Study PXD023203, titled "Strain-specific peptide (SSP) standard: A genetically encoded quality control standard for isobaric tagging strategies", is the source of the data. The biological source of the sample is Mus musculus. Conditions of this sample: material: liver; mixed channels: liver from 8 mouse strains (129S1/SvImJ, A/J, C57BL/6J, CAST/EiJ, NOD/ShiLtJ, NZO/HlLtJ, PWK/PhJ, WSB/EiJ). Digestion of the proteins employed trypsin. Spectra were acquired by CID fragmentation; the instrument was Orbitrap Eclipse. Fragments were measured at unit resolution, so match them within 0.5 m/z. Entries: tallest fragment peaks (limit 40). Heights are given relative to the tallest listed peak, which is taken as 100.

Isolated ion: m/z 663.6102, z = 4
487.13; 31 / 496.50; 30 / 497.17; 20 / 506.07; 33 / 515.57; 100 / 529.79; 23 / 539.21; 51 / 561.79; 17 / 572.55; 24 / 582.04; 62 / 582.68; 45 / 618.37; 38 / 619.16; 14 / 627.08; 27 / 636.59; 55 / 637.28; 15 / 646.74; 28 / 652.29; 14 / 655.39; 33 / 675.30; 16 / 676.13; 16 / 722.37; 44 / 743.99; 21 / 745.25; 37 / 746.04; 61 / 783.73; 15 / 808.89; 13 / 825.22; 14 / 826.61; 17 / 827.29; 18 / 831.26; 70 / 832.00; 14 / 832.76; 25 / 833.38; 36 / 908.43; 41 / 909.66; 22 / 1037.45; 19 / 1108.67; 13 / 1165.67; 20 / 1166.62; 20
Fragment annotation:
y(7): 745.25
y(8): 908.43
y(9): 1037.45
y(10): 1108.67
y(12)++: 652.29
b(5)++: 561.79
b(6)++: 618.37
b(8)++: 675.30
b(9)++: 743.99
b(10)+++: 515.57
b(11)+++: 539.21
b(12)+++: 582.04
b(13)+++: 636.59
b(16)+++: 722.37
b(17)+++: 746.04
b(18)+++: 783.73
b(19)+++: 826.61
y(11) or b(18)-H2O++: 1165.67
Putative peptide: [+304.2071]-AAWGK[+304.2071]IGGHGAEYGAEALER, firm, 99%
PTMs: a TMTpro tag on the N-terminus and a TMTpro tag on K5
Formula: C106[13C]14H185N29[15N]4O34
Share of listed intensity explained: 53%
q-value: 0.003